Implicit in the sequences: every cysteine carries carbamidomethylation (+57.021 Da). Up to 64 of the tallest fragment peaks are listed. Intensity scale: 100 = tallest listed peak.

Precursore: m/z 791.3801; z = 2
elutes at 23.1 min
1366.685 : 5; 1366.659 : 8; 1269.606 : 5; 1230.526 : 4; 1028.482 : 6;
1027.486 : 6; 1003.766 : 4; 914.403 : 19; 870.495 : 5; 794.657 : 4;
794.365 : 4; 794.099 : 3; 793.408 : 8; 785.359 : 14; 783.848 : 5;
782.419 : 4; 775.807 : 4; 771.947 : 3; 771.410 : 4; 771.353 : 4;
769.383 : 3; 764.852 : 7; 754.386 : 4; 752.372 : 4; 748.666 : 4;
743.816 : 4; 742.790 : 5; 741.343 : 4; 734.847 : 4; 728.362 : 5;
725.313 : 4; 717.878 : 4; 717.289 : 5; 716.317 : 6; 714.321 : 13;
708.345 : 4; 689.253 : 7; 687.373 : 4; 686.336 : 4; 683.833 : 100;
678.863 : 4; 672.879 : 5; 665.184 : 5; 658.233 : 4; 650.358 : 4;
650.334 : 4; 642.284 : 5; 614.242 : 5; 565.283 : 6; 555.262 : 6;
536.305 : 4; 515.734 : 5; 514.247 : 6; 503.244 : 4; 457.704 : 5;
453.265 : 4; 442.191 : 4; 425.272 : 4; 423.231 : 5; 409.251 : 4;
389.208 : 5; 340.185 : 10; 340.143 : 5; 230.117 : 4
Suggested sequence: SQPELIEAHICER (very strong, 99%)
Modifications: only the fixed ones
Theoretical neutral mass: 1580.7617 Da
Error: -10.1 ppm
Matched intensity: 48%
Cleavages seen: 8 of 12
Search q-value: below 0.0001
Measured neutral mass: 1580.746 Da
Order not fixed by the main ion series: S1-Q2, I10-R13
Assigned peaks:
b4: 442.191
internal PELI: 453.265
y7++: 457.704
b9++: 503.244
y8++: 514.247
b5: 555.262
b6-H2O: 650.334
y11++: 683.833
y5: 714.321
y6: 785.359
y7: 914.403
y8: 1027.486
y8 iso1: 1028.482
y10: 1269.606
y11: 1366.659

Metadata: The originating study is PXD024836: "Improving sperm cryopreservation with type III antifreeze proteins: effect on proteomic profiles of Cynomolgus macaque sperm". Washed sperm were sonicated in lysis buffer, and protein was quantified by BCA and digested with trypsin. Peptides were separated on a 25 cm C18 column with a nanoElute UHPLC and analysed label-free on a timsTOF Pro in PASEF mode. Recorded for this sample: organism: Macaca fascicularis; material: sperm. Cleavage enzyme: trypsin. Tandem mass spectra were obtained on timsTOF Pro.